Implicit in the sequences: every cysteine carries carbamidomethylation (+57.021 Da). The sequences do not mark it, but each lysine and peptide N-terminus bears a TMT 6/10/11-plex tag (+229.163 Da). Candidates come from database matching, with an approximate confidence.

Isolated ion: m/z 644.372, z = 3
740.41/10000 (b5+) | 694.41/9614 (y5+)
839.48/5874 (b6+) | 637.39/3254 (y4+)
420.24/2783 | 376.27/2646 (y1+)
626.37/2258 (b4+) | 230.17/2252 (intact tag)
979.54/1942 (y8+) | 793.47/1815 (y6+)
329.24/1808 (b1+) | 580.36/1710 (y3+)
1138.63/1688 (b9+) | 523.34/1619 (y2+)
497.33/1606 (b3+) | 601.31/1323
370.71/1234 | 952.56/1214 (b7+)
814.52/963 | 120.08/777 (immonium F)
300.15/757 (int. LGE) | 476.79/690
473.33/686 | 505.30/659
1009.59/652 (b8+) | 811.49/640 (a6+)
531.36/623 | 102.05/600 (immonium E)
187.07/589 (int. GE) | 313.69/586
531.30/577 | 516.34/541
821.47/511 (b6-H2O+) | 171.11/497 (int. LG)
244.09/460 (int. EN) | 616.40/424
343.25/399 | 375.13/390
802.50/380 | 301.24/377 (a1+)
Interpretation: VPAENVLGEVGGGFK (0.99)
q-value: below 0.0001 | Taxon: Felis catus | Order not shown by the fragments: P2-A3

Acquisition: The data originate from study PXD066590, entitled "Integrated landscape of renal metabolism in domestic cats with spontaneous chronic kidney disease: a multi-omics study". Sample from Felis catus. The sample: material: kidney cortex. Peptides were produced with trypsin as the protease. The experiment used Orbitrap Fusion Lumos as its mass spectrometer.